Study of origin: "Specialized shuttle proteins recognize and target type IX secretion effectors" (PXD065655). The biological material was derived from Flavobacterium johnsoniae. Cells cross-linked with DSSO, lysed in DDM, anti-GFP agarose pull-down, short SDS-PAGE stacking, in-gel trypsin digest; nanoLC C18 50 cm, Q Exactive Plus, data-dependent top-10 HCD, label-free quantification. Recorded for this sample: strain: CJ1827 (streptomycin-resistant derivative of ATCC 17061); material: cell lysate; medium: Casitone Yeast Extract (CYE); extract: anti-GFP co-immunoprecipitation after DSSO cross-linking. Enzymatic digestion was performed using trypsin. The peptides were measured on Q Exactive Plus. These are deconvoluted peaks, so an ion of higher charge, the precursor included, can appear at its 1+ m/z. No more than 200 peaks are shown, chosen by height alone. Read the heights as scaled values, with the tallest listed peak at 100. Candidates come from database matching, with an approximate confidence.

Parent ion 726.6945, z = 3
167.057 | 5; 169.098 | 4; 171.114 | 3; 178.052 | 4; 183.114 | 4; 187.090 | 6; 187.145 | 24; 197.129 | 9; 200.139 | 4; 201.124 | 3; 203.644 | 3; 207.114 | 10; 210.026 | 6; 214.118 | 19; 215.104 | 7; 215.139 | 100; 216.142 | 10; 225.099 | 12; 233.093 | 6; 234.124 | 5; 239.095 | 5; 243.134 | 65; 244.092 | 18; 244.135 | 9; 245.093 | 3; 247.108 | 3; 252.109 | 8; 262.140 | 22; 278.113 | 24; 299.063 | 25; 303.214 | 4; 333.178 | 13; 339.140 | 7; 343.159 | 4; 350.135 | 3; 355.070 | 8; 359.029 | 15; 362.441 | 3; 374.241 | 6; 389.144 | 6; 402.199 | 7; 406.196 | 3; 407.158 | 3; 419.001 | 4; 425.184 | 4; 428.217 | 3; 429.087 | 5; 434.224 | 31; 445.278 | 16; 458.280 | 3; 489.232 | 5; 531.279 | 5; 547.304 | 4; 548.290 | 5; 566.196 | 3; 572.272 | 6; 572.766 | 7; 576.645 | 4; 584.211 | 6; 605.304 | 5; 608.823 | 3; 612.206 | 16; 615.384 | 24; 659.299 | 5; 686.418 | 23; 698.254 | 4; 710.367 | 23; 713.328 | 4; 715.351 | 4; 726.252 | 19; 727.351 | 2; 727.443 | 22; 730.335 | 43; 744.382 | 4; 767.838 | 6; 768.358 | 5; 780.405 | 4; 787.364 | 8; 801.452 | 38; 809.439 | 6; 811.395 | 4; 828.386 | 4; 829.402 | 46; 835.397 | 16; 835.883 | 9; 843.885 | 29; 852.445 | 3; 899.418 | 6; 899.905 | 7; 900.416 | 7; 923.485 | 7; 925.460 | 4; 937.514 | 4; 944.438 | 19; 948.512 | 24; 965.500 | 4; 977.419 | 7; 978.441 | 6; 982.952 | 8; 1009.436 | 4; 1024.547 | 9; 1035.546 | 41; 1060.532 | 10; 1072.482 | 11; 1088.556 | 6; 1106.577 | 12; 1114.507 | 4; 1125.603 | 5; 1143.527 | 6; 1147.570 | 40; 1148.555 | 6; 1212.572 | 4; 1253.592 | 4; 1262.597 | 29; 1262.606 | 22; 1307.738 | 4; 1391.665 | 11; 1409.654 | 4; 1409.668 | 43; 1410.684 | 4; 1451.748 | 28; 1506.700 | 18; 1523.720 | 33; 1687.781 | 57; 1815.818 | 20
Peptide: KGTN[Deamidated]AEGAVDQASFDAGIANIK
Probability: 95%
Theoretical neutral mass: 2177.0600 Da | Error: +0.7 ppm | Share of listed intensity explained: 25% | Backbone bonds with an ion: 13 of 21 | Protein: Tetratricopeptide repeat-containing protein (SAMN05444388_1117, A0A1M5T6F1) | Location: 352-373 | Species: Flavobacterium johnsoniae
Matched peaks:
- b2-17, 169.098
- internal DAG, 244.092
- internal DAG iso1, 245.093
- internal VDQ, 343.159
- internal SFD, 350.135
- y3, 374.241
- b4, 402.199
- b9-18^2, 406.196
- y4, 445.278
- b12^2, 572.272
- y12-18^2, 608.823
- y6, 615.384
- b7, 659.299
- y7, 686.418
- b8, 730.335
- y8, 801.452
- b9-18, 811.395
- b9, 829.402
- b10, 944.438
- y9, 948.512
- y10, 1035.546
- b11, 1072.482
- y11-18, 1088.556
- y11, 1106.577
- b12, 1143.527
- b13-18, 1212.572